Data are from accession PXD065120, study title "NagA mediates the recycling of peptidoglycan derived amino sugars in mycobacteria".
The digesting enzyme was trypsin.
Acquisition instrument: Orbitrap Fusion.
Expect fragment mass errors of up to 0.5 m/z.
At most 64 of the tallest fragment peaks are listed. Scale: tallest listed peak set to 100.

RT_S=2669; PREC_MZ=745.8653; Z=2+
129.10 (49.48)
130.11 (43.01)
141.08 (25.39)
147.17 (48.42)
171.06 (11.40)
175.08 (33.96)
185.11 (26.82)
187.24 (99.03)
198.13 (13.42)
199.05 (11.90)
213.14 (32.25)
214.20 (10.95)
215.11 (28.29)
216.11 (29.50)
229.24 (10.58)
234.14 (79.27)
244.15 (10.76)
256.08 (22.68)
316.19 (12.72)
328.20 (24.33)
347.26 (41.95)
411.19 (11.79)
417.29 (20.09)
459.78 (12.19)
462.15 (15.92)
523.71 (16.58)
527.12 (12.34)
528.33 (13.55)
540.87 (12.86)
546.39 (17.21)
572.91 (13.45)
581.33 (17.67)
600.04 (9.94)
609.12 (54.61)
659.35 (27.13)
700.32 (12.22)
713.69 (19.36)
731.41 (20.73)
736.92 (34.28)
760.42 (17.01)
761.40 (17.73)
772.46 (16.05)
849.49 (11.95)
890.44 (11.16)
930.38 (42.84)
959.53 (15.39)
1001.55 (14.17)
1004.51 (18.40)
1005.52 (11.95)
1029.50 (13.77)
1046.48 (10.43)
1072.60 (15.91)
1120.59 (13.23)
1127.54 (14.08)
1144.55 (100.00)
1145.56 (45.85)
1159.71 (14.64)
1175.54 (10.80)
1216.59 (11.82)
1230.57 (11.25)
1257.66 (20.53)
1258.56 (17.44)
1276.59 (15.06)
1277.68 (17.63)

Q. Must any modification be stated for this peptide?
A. None.

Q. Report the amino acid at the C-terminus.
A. Lysine [K].

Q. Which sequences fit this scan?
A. TLDDGRNWADLSK [near certain]

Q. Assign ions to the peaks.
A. y1-H2O 129.10; y1 147.17; a2 187.24; b2 215.11; y2 234.14; y3 347.26; y7++ or a4 417.29; y4 462.15; y9++ 523.71; y10++ 581.33; p-H2O++ 736.92; b7 772.46; a9 1001.55; b9 1029.50; y9 1046.48; b10-NH3 1127.54; b10 1144.55; b10 M+1 1145.56; b11 1257.66; b11 M+1 1258.56; y11 1276.59

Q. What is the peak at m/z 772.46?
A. m/z 772.46 corresponds to b7, i.e. the first 7 residues (TLDDGRN), charge 1+.

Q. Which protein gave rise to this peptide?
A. Leucine--tRNA ligase (leuS, A0R7H5), residues 201 to 213.

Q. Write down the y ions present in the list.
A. y1, y2, y3, y4, y9, y10 and y11.